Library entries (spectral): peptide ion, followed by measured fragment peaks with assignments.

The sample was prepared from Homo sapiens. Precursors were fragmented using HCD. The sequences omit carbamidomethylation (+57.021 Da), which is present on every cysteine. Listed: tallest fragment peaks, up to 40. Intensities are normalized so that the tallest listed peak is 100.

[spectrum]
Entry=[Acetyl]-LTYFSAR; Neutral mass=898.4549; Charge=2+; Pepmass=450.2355
Product m/z;Rel. Int.;Annotation
128.107;17;a1
134.994;3;
136.076;20;Y immonium
142.123;2;
156.102;7;b1
158.093;3;y1-NH3
165.091;1;
175.119;10;y1
210.951;1;
219.114;3;
229.130;3;y2-NH3
237.062;3;
237.124;37;internal TY-CO
239.058;2;
239.139;7;b2-H2O
246.157;3;y2
250.155;3;
257.150;9;b2
265.119;7;internal TY
283.145;3;
284.011;1;
316.162;3;y3-NH3
333.189;23;y3
335.174;1;
361.027;3;
362.028;4;
363.025;7;
374.208;20;
402.202;5;b3-H2O
441.230;9;precursor-H2O++
462.249;1;y4-H2O
463.231;4;y4-NH3
480.257;100;y4
643.321;35;y5
669.306;1;
700.337;1;
726.358;3;y6-H2O
744.368;34;y6
754.355;4;
Estimated confidence: 99%

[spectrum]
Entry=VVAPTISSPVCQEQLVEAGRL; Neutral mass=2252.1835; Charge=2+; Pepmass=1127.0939
Product m/z;Rel. Int.;Annotation
171.149;8;a2
181.097;7;internal PT-H2O
199.107;11;internal PT
199.144;23;b2
270.144;10;internal APT
270.181;12;b3
294.180;13;internal PTI-H2O
312.191;9;internal PTI
345.221;13;y3
381.212;7;
383.229;7;internal APTI
399.223;11;internal PTIS
416.259;17;y4
450.232;7;
468.240;9;
486.252;8;internal PTISS
545.303;34;y5
563.352;8;b6-H2O
581.366;12;b6
644.372;16;y6
749.886;13;y13++
757.456;9;y7
885.524;7;y8
983.516;8;y18-H2O++
984.000;10;y18-NH3++
992.508;68;y18++
993.011;94;y18++ M+1
1014.556;7;y9
1019.524;8;y19-NH3++
1028.026;25;y19++
1142.621;10;y10
1302.647;23;y11
1498.762;100;y13
1585.797;44;y14
1672.828;87;y15
1785.935;9;
1786.912;9;
1886.950;7;y17
1984.023;13;y18
1985.002;21;
Estimated confidence: 99%

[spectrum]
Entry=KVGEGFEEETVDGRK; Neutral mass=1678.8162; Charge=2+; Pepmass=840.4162
Product m/z;Rel. Int.;Annotation
129.103;31;y1-H2O
228.169;6;b2
232.141;8;
242.553;4;
262.119;5;
294.953;21;
331.177;10;
333.157;7;
349.188;20;
360.236;81;y3
390.181;5;
414.237;8;b4
450.234;6;
451.243;8;
475.263;9;y4
489.244;8;
491.224;5;
507.257;21;
528.702;5;
528.781;6;
560.283;4;
578.294;24;
633.809;7;y11++
675.376;18;y6
726.830;45;y13++
767.368;16;b14++
767.865;17;y14-NH3++
776.370;100;y14++
804.409;10;y7
821.397;9;
822.389;36;
831.410;55;precursor-H2O++
831.910;79;precursor-NH3++
933.469;18;y8
1062.495;12;y9
1266.607;29;y11
1320.610;43;b12
1452.653;30;y13
1551.745;7;y14
1608.230;6;
Estimated confidence: 99%

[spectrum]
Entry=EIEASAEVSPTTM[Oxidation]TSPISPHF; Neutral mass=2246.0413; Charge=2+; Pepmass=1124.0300
Product m/z;Rel. Int.;Annotation
102.056;34;a1
110.072;31;H immonium
138.055;40;
159.076;22;internal AS
197.129;50;
201.087;66;internal EA
204.087;24;
215.139;72;a2
225.123;65;b2-H2O
235.119;57;internal PH
243.134;64;b2
270.108;46;internal EAS-H2O
288.119;41;internal EAS
303.145;100;y2
314.171;22;internal IEA
330.130;20;
341.146;31;
354.166;71;b3-H2O
359.155;25;internal EASA
372.177;45;b3
383.196;20;
400.198;87;y3
425.203;36;b4-H2O
443.215;19;b4
470.183;29;
487.230;30;y4
488.194;24;
494.225;25;
512.236;50;b5-H2O
530.238;24;
565.260;22;
583.272;24;b6-H2O
617.256;22;
697.367;98;y6
730.325;24;b7
784.398;32;y7
1267.636;60;y12-CH4SO
1331.636;37;y12
1354.665;57;y13-CH4SO
1418.664;28;y13
Estimated confidence: 99%